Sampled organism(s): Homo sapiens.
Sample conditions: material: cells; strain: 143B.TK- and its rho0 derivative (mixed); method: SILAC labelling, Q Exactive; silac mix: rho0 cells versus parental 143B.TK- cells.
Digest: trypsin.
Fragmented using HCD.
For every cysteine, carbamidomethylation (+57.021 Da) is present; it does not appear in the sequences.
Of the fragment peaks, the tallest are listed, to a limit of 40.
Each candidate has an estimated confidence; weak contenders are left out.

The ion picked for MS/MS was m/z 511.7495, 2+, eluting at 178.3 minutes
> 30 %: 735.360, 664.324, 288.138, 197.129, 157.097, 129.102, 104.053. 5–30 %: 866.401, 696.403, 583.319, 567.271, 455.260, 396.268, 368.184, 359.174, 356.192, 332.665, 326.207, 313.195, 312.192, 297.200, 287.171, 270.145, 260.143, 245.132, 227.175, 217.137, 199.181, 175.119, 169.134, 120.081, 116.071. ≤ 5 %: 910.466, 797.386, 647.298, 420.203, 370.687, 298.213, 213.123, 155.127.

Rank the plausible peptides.
#1 (+43.01)-LMAPFNMR - confident

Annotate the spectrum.
104.05 → imm M
120.08 → imm F
129.10 → a_1
157.10 → b_1
175.12 → y_1
260.14 → a_2
288.14 → b_2
332.67 → y_5^2
359.17 → b_3
368.18 → y_6^2
420.20 → y_3
567.27 → y_4
647.30 → y_5-17
664.32 → y_5
735.36 → y_6
866.40 → y_7